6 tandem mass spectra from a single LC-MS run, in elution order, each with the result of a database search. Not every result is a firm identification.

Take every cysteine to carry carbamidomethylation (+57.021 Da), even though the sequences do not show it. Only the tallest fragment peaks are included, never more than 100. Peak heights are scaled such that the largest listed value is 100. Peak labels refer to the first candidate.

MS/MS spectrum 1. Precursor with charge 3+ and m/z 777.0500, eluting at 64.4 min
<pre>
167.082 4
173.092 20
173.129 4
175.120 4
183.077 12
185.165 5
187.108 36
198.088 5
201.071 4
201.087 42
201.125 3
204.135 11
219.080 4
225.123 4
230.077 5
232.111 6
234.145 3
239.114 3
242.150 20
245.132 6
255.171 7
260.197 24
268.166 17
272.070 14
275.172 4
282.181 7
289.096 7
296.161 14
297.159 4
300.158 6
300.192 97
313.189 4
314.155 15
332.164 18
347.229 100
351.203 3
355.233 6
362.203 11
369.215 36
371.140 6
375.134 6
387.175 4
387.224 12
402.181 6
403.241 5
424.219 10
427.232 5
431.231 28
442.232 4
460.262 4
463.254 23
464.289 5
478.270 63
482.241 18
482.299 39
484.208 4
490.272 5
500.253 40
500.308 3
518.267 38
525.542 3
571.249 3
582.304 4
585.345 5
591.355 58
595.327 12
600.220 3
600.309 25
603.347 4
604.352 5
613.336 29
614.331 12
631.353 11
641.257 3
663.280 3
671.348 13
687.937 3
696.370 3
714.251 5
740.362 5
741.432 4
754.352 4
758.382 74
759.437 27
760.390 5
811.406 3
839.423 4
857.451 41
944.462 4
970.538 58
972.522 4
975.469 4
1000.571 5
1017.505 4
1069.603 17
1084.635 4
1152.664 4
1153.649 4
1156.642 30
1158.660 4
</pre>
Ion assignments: 173.092 [a(2)] | 183.077 [b(2)-H2O] | 187.108 [y(2)-NH3] | 201.087 [b(2)] | 204.135 [y(2)] | 275.172 [y(3)] | 282.181 [int. SVL-H2O] | 296.161 [b(3)-H2O] | 300.192 [int. SVL] | 313.189 [int. AIQ] | 362.203 [y(4)] | 375.134 [int. CVD] | 402.181 [int. IQC] | 424.219 [b(4)-H2O] | 442.232 [b(4)] | 463.254 [y(5)] | 582.304 [y(6)-H2O] | 600.309 [y(6)] | 671.348 [y(7)] | 740.362 [y(8)-H2O] | 758.382 [y(8)] | 857.451 [y(9)] | 970.538 [y(10)] | 975.469 [b(18)-NH3++] | 1069.603 [y(11)] | 1156.642 [y(12)]
Possible identities: {"EAIQCVDNNQSVLVSAHTSAGK with an M+1 precursor": 0.85, "something else": 0.15}
Mods: only the fixed ones; Bond coverage: 13 of 21; Organism: Homo sapiens; Measured neutral mass: 2328.128 Da (M+1 peak); Stretches of unproven order: E1-A2, I3-Q4, C5-Q10, G21-K22

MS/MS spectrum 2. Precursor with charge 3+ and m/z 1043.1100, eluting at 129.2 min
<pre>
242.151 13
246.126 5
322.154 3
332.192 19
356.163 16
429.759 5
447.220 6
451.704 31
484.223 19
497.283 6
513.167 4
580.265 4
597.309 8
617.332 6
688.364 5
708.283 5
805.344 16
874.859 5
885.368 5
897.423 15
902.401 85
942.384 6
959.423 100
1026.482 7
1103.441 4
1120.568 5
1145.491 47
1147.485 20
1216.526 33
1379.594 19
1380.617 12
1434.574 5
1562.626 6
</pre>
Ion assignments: 451.704 [y(7)++] | 708.283 [y(5)] | 805.344 [y(6)] | 874.859 [b(15)++] | 885.368 [y(7)-NH3] | 902.401 [y(7)] | 942.384 [y(8)-NH3] | 959.423 [y(8)] | 1145.491 [y(9)] | 1216.526 [y(10)] | 1379.594 [y(11)] | 1434.574 [b(13)] | 1562.626 [b(14)]
Possible identities: {"GLTCESCHTTQ(+0.98)SAQWYAWGPPNMQCR": 0.55, "GLTCESCHTTQSAQWYAWGPPNMQCR with an M+1 precursor": 0.25, "GLTCESCHTTQSAQ(+0.98)WYAWGPPNMQCR": 0.10}
Organism: Homo sapiens; Measured neutral mass: 3126.308 Da

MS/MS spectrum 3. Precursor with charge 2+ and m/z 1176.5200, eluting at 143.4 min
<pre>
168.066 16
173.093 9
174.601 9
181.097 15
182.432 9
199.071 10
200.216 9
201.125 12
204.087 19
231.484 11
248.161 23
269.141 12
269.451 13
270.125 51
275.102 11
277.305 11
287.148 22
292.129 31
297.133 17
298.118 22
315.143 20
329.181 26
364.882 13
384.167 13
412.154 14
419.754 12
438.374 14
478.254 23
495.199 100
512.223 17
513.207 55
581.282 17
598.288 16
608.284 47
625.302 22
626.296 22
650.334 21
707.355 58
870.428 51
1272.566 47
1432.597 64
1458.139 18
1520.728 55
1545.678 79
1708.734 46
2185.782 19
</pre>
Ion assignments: 173.093 [int. TA] | 248.161 [y(2)] | 287.148 [a(2)] | 297.133 [b(2)-H2O] | 298.118 [b(2)-NH3] | 315.143 [b(2)] | 329.181 [int. NTL] | 412.154 [b(3)-NH3] | 478.254 [y(4)] | 512.223 [b(4)-H2O] | 513.207 [b(4)-NH3] | 608.284 [y(11)++] | 625.302 [b(5)-H2O] | 626.296 [b(5)-NH3] | 650.334 [y(6)] | 707.355 [y(7)] | 870.428 [y(8)] | 1272.566 [y(12)] | 1432.597 [y(13)] | 1545.678 [y(14)] | 1708.734 [y(15)]
Possible identities: {"QWNTLYLCGTDEYGTATETK with an M+1 precursor": 0.85, "something else": 0.15}
Mods: only the fixed ones; Bond coverage: 11 of 19; Organism: Homo sapiens; Measured neutral mass: 2351.025 Da (M+1 peak); Stretches of unproven order: Q1-W2, N3-L5, T10-E12, T15-A16, T17-E18, T19-K20

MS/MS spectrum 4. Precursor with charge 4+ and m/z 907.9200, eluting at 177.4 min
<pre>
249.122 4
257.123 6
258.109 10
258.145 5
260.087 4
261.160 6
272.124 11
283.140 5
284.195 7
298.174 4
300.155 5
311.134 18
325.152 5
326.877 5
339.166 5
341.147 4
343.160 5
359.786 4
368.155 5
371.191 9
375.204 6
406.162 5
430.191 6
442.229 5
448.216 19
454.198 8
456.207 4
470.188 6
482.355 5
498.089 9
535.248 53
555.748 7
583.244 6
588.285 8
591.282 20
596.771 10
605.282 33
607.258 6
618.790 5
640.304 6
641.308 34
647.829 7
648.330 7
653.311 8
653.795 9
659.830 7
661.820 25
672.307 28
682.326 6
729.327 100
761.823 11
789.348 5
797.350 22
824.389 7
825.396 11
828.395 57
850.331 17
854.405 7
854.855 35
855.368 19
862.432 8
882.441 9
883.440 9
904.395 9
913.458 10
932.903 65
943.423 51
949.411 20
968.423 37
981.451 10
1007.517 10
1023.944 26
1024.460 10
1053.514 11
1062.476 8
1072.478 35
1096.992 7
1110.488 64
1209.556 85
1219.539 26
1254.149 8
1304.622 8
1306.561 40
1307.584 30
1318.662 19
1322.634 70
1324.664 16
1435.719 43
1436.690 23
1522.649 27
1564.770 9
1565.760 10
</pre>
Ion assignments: 257.123 [int. QAG] | 258.109 [int. EQ] | 261.160 [b(2)] | 272.124 [int. GVD] | 341.147 [int. PGGE] | 343.160 [int. AGVD] | 371.191 [int. LEQ] | 375.204 [b(3)] | 442.229 [int. LEQA] | 448.216 [y(4)] | 470.188 [int. PGGEE] | 535.248 [y(5)] | 555.748 [b(10)++] | 596.771 [b(11)-NH3++] | 605.282 [b(11)++] | 641.308 [b(5)] | 653.311 [b(12)-NH3++] | 653.795 [y(12)++] | 661.820 [b(12)++] | 672.307 [y(6)] | 729.327 [y(7)] | 761.823 [y(14)++] | 797.350 [y(15)++] | 828.395 [y(8)] | 854.855 [y(16)++] | 882.441 [b(16)++] | 904.395 [y(17)++] | 932.903 [y(18)++] | 943.423 [y(9)] | 968.423 [y(19)++] | 981.451 [b(9)] | 1023.944 [y(20)-NH3++] | 1053.514 [b(20)++] | 1072.478 [y(10)] | 1110.488 [b(10)] | 1209.556 [b(11)] | 1219.539 [y(11)] | 1304.622 [b(12)-H2O] | 1306.561 [y(12)] | 1322.634 [b(12)] | 1435.719 [b(13)] | 1522.649 [y(14)] | 1564.770 [b(14)] | 1565.760 [b(14) 13C]
Possible identities: {"FLNEHPGGEEVLLEQAGVDASESFEDVGHSSDAR with an M+1 precursor": 0.90}
Mods: none; Bond coverage: 24 of 33; Organism: Homo sapiens; Measured neutral mass: 3627.651 Da (M+1 peak); Stretches of unproven order: F1-L2, E4-H5, P6-E9, S21-E22, S31-R34

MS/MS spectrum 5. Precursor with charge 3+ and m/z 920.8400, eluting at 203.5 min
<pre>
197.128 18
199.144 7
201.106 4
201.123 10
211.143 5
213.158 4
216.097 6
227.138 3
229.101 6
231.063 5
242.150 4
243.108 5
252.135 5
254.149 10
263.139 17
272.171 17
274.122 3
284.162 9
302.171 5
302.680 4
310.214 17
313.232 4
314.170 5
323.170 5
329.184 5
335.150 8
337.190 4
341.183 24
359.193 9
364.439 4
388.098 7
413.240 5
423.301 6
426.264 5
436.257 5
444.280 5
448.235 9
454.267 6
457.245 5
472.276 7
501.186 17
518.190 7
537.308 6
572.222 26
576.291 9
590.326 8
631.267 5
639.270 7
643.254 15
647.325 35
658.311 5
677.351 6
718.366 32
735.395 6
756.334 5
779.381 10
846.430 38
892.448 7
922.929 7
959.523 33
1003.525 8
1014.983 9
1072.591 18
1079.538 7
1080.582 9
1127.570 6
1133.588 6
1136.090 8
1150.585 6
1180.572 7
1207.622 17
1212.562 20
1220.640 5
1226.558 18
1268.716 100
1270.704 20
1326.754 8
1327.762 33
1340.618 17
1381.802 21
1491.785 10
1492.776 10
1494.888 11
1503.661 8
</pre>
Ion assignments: 197.128 [int. PV] | 201.123 [b(2)] | 211.143 [int. LP] | 213.158 [int. VL] | 216.097 [int. QS] | 242.150 [int. LQ] | 254.149 [b(3)-H2O] | 274.122 [int. LC] | 310.214 [int. LPV] | 329.184 [int. SLQ] | 335.150 [y(2)] | 341.183 [b(4)-H2O] | 359.193 [b(4)] | 444.280 [a(5)] | 448.235 [y(3)] | 454.267 [b(5)-H2O] | 472.276 [b(5)] | 576.291 [y(4)] | 590.326 [int. PEHLL] | 647.325 [y(5)] | 718.366 [y(6)] | 846.430 [y(7)] | 959.523 [y(8)] | 1072.591 [y(9)] | 1080.582 [y(19)++] | 1136.090 [y(20)-NH3++] | 1268.716 [y(11)] | 1381.802 [y(12)] | 1491.785 [b(14)] | 1492.776 [b(14) 13C] | 1494.888 [y(13)]
Possible identities: {"ISASLQSQSPEHLLPVLIQAAQLCR with an M+1 precursor": 0.90}
Mods: only the fixed ones; Bond coverage: 15 of 24; Organism: Homo sapiens; Measured neutral mass: 2759.498 Da (M+1 peak); Stretches of unproven order: I1-S2, A3-S4, S7-H12, P15-V16, C24-R25

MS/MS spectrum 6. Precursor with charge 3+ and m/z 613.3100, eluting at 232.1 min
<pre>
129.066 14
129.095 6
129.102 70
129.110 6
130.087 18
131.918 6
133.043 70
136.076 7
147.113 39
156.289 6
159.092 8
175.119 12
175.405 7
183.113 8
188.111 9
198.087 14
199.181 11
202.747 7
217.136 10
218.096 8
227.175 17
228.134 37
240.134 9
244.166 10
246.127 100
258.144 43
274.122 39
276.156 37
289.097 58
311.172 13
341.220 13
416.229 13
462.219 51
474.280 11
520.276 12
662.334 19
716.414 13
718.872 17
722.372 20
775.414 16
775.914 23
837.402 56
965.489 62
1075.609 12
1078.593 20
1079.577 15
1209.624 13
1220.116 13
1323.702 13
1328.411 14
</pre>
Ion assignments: 129.066 [b(2)] | 129.102 [y(1)-H2O] | 130.087 [y(1)-NH3] | 133.043 [immonium C(cam)] | 147.113 [y(1)] | 199.181 [int. IL-CO] | 227.175 [int. IL] | 228.134 [int. LN] | 246.127 [int. CI-CO] | 258.144 [y(2)-H2O] | 274.122 [int. CI] | 276.156 [y(2)] | 289.097 [b(3)] | 341.220 [int. ILN] | 462.219 [y(4)] | 662.334 [y(11)++] | 718.872 [y(12)++] | 722.372 [y(6)] | 775.414 [y(13)++] | 775.914 [y(13)++ 13C] | 837.402 [y(7)] | 965.489 [y(8)] | 1078.593 [y(9)] | 1209.624 [y(10)]
Possible identities: {"GACILNMLKDFLGEEK": 0.99}
Mods: only the fixed ones; Bond coverage: 12 of 15; Organism: Homo sapiens; Measured neutral mass: 1836.908 Da; Stretches of unproven order: G1-A2, F11-L12, G13-E14

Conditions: The origin of the sample is Homo sapiens. Peptides were produced with trypsin as the protease. Tandem mass spectra were obtained by HCD.